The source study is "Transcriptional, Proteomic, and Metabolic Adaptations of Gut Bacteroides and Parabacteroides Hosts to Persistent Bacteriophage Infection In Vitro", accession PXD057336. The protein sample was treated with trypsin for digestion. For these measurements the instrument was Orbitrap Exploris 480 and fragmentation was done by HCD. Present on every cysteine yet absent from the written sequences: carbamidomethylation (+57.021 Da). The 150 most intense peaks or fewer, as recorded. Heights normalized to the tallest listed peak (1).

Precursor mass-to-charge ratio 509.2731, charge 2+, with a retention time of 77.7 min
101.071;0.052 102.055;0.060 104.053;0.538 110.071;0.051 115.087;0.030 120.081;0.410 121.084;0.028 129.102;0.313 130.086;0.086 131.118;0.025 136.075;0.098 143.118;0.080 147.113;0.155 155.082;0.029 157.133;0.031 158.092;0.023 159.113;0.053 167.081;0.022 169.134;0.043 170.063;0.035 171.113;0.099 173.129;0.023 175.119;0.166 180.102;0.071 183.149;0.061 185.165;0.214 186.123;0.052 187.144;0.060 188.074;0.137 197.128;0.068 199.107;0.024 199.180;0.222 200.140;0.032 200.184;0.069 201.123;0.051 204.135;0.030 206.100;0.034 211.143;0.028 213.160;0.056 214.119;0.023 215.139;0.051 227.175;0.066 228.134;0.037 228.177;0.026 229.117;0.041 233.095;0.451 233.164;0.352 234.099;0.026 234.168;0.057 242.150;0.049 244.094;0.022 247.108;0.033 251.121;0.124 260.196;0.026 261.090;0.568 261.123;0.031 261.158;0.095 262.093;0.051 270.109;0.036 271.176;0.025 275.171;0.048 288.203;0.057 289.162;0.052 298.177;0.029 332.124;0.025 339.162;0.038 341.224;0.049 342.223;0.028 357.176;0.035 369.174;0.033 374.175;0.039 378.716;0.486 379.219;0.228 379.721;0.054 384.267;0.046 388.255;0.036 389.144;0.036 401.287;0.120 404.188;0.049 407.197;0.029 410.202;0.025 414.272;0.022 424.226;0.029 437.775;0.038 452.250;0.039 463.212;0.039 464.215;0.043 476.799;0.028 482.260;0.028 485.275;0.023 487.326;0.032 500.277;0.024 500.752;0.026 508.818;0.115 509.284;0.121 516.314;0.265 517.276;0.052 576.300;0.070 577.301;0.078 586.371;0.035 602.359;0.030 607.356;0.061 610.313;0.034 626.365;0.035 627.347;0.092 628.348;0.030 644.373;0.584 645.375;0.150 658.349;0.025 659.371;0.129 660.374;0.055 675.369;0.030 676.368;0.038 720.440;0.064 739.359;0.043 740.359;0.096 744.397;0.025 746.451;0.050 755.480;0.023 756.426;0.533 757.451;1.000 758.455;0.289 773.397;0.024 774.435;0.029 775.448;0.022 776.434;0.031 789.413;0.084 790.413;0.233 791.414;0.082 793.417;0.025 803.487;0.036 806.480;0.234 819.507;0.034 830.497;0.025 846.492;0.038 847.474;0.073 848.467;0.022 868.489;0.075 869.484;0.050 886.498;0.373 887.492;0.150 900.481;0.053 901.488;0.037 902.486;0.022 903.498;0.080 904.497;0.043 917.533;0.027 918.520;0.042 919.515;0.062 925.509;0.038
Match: MEIQDILR (very strong, 99%)
Mods: none; Formula: C43H76N12O14S; Calculated mass: 1016.5325 Da; Precursor error: -0.8 ppm; Intensity explained: 37%; Bonds covered: 7 of 7; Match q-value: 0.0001; Precursor neutral mass: 1016.532 Da
Matched peaks:
immonium Q	101.071
immonium E	102.055
immonium M	104.053
y1-NH3	158.092
y1	175.119
a2	233.095
a2 M+1	234.099
b2	261.090
b2 M+1	262.093
y2-NH3	271.176
y2	288.203
IQD internal	357.176
b3	374.175
y3	401.287
y4	516.314
y5-H2O	626.365
y5-NH3	627.347
y5-NH3 M+1	628.348
y5	644.373
y5 M+1	645.375
y6	757.451
y6 M+1	758.455
y7-H2O	868.489
y7	886.498